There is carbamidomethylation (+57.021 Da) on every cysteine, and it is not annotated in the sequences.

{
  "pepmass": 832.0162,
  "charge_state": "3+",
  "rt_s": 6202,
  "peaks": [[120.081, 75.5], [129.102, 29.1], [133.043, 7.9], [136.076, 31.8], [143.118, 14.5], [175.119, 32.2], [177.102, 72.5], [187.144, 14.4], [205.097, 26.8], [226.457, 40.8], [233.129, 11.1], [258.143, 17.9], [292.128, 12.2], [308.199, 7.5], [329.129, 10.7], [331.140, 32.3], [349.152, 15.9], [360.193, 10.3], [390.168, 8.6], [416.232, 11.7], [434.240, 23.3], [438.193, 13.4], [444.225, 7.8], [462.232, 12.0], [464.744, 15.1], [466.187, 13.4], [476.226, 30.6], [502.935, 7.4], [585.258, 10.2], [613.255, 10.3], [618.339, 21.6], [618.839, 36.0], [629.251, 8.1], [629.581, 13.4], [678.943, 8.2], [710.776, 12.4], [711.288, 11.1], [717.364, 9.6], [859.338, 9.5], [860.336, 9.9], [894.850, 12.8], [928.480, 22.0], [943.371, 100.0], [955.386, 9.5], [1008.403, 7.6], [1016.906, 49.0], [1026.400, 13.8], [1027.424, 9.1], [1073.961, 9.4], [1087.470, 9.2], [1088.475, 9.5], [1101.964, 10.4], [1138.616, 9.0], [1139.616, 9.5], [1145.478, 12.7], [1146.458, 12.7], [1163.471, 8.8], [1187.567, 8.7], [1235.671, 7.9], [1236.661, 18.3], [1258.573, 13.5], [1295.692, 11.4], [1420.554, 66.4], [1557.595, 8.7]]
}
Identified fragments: 175.119 is y1; 476.226 is y3; 955.386 is y7; 1026.400 is y8; 1163.471 is y9; 1420.554 is y11; 710.776 is y11^2; 1557.595 is y12; 859.338 is y13^2; 894.850 is y14^2; 943.371 is y15^2; 1016.906 is y16^2; 1101.964 is y18^2; 1145.478 is y19^2; 205.097 is b2; 292.128 is b3; 349.152 is b4; 462.232 is b5; 1008.403 is y8-H2O; 1146.458 is y9-NH3; 331.140 is b4-H2O; 444.225 is b5-H2O; 177.102 is a2; 434.240 is a5; 258.143 is internal SGI; 329.129 is internal PAC; 466.187 is internal PACH; 120.081 is imm(F); 133.043 is imm(C(cam))
Putative IDs:
  GFSGIFPACHPCHACFGDWDR (0.99)
PTMs: only the fixed ones
Molecular formula: C110H148N32O30S3
Theoretical neutral mass: 2493.0201 Da
Mass error: +2.7 ppm
Matched intensity: 60%
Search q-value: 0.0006
Neutral mass: 2493.027 Da
Stretches of unproven order: G1-F2, P11-C12, C15-D18, W19-D20

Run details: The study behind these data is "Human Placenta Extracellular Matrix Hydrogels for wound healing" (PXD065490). The material is from Homo sapiens. Sample details: material: decellularized placental extracellular matrix. The protein sample was treated with trypsin for digestion. MS used: Orbitrap Exploris 480.